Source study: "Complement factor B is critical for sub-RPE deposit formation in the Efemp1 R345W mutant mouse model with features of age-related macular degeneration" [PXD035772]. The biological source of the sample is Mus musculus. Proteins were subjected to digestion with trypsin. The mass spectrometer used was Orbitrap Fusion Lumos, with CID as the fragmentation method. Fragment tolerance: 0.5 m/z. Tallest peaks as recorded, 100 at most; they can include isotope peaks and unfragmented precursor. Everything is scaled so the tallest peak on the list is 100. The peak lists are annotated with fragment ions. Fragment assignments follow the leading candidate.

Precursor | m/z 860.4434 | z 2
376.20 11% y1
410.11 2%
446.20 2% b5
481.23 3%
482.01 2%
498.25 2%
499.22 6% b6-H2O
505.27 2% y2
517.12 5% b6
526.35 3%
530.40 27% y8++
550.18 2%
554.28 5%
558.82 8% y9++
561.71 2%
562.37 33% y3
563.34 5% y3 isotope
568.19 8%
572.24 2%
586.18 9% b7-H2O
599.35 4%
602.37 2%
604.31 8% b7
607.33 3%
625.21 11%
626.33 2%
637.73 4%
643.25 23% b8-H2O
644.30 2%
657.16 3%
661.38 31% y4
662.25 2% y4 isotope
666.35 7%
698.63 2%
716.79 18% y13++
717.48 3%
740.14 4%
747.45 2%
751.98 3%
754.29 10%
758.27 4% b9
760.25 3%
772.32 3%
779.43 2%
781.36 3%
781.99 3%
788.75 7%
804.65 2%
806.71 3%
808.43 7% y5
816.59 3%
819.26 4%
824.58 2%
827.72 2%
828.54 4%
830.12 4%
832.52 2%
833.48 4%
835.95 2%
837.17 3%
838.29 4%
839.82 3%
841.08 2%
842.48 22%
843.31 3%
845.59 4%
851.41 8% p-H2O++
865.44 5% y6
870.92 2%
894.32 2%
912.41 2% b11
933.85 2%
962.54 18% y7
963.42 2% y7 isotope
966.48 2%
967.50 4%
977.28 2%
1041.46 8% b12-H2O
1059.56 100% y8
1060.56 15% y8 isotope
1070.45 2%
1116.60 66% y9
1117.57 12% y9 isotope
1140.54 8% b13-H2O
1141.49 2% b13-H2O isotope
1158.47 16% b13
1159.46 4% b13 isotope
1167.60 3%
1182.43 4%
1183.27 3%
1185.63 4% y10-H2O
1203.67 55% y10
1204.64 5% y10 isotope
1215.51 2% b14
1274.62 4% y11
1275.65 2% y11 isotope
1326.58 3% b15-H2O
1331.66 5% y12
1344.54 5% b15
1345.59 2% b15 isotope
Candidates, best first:
1) TGETGASGPPGFVGEK[+229.1629] [0.99]
Mass error: +2.6 ppm
Intensity explained: 73%
Source protein: Collagen alpha-2(I) chain (Col1a2, Q01149)
Protein's organism: Mus musculus
Observed mass: 1718.872 Da
Residues the ladder does not order: T1-E3